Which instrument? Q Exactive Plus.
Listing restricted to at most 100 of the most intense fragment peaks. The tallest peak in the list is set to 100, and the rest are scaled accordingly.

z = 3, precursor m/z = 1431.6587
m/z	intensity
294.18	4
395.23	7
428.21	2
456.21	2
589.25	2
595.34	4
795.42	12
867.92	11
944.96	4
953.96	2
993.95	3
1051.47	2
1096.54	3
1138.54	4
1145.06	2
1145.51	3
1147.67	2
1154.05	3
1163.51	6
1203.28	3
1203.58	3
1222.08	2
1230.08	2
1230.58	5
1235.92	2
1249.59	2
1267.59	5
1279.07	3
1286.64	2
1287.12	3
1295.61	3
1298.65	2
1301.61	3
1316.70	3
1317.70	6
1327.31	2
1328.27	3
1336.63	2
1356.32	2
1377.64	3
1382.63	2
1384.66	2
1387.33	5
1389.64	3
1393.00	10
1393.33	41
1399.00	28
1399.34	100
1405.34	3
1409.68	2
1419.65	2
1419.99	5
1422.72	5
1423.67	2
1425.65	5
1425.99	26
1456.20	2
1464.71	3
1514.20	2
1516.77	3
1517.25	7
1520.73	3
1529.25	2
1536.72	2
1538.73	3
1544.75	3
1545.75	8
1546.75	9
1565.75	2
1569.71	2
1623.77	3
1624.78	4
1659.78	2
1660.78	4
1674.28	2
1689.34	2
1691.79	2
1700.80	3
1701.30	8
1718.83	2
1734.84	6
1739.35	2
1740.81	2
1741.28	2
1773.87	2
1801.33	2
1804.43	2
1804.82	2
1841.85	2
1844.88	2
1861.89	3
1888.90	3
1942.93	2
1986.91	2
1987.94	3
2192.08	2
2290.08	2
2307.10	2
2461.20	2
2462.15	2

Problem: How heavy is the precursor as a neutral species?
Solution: Neutral mass: 4291.954 Da; formula: (m/z − 1.00728) × 3.

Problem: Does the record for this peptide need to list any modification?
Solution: Yes, it carries phosphorylation on T23.

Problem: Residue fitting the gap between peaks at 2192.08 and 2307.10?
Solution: The interval measures 115.02 and matches aspartate (D), residue mass 115.03.

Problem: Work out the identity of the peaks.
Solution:
294.18  y2 +FK
395.23  y3 +T
595.34  y5 +SI
795.42  y7 +AE
1138.54  y10 +PMD
1267.59  y11 +E
1538.73  y13 +RD
1734.84  y15 +PV
867.92  y15++
993.95  y17++ +AT(ph)
1051.47  y18++ +D
1279.07  y22++
1565.75  y27++
589.25  b6
1163.51  b11
1377.64  b13 +TL
1623.77  b15 +FV
2192.08  b20
1096.54  b20++
2307.10  b21 +D
1154.05  b21++
1456.20  b26++
1249.59  y11-H2O
1888.90  y17-H3PO4
944.96  y17-H3PO4++
1230.08  y22-H3PO4++
1409.68  y25-H3PO4++
1516.77  y27-H3PO4++
1624.78  y29-H3PO4++
1739.35  y31-H3PO4++
456.21  b5-H2O
1718.83  b16-H2O
2290.08  b21-NH3
1145.06  b21-H2O++
1464.71  b27-H3PO4++
1529.25  b28-H3PO4++
1569.71  b28-NH3++
1700.80  b31-H3PO4++
1741.28  b31-NH3++
1399.00  prec-H3PO4+++
1425.65  prec-H2O+++
1425.99  prec-NH3+++
1230.58  y22-H3PO4++ 13C
1399.34  prec-H3PO4+++ 13C
1517.25  y27-H3PO4++ 13C
1701.30  b31-H3PO4++ 13C

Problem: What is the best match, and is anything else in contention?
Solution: ESSGIDETKTDTLFVLPSRDDAT(ph)PVRDEPMDAESITFK - 99%

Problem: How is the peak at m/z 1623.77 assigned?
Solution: The peak at m/z 1623.77 is assigned to b15, which represents the first 15 residues (ESSGIDETKTDTLFV), charge 1+.

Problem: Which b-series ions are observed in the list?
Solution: b6, b11, b13, b15, b20, b21 and b26.